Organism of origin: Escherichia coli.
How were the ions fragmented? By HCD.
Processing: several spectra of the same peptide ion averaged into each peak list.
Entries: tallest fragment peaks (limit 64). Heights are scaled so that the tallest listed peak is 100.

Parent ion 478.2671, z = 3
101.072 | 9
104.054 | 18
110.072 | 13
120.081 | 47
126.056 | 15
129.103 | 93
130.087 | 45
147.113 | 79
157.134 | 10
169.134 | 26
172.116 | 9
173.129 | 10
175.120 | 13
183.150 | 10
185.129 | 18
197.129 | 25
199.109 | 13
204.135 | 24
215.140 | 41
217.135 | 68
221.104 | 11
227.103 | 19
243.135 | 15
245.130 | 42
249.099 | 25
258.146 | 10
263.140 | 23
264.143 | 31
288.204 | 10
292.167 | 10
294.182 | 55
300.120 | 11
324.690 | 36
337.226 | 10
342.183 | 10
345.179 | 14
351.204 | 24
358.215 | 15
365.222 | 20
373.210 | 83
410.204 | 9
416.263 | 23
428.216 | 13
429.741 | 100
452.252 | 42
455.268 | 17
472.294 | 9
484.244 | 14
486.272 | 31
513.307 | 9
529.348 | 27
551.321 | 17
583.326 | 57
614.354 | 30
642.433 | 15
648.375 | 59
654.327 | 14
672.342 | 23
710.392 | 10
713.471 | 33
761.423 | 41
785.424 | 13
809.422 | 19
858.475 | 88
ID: MLKPDSLPVTFGK, probability 99%
PTMs: none | Formula: C66H109N15O18S | Calculated monoisotopic mass: 1431.7796 Da | Matched intensity: 38% | Cleavages seen: 8 of 12 | Order not fixed by the main ion series: M1-L2, K3-S6
Peak identities:
| m/z | ion |
|---|---|
| 104.054 | immonium M |
| 120.081 | immonium F |
| 129.103 | y1-H2O+ |
| 130.087 | y1-NH3+ |
| 147.113 | y1+ |
| 204.135 | y2+ |
| 217.135 | a2+ |
| 245.130 | b2+ |
| 300.120 | internal PDS |
| 324.690 | y6++ |
| 351.204 | y3+ |
| 428.216 | internal KPDS |
| 452.252 | y4+ |
| 551.321 | y5+ |
| 648.375 | y6+ |
| 654.327 | b6-H2O+ |
| 672.342 | b6+ |
| 785.424 | b7+ |